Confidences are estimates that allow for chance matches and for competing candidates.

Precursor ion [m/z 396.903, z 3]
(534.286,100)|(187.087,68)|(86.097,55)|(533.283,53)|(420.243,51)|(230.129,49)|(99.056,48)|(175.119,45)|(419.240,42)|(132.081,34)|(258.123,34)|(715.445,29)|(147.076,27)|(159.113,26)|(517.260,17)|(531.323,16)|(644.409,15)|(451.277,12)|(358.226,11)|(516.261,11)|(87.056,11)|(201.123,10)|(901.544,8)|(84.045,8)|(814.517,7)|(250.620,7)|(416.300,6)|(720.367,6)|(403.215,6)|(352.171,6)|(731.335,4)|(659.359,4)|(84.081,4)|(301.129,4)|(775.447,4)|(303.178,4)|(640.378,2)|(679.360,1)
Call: SSLSVALDKLR (99%)
Modifications: none | Elemental formula: C51H93N15O17 | Share of listed intensity explained: 28% | Backbone bonds with an ion: 7 of 10 | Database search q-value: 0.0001 | Protein: Isoform 2 of E3 ubiquitin-protein ligase MIB2 (Mib2, Q8R516-2) | Protein positions: 378-388 | Taxon: Mus musculus | Precursor neutral mass: 1187.687 Da | Order taken from the database: S1-L3, K9-L10
Assignments:
175.119: y1
416.300: y3
531.323: y4
644.409: y5
715.445: y6
358.226: y6(2+)
814.517: y7
901.544: y8
451.277: y8(2+)
147.076: a2
84.081: immonium K-17
86.097: immonium L/I

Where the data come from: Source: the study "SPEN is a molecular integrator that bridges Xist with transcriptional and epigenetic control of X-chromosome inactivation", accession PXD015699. The sample was obtained from Mus musculus. The protein sample was treated with trypsin for digestion. Spectra from Q Exactive HF-X, fragmentation method HCD.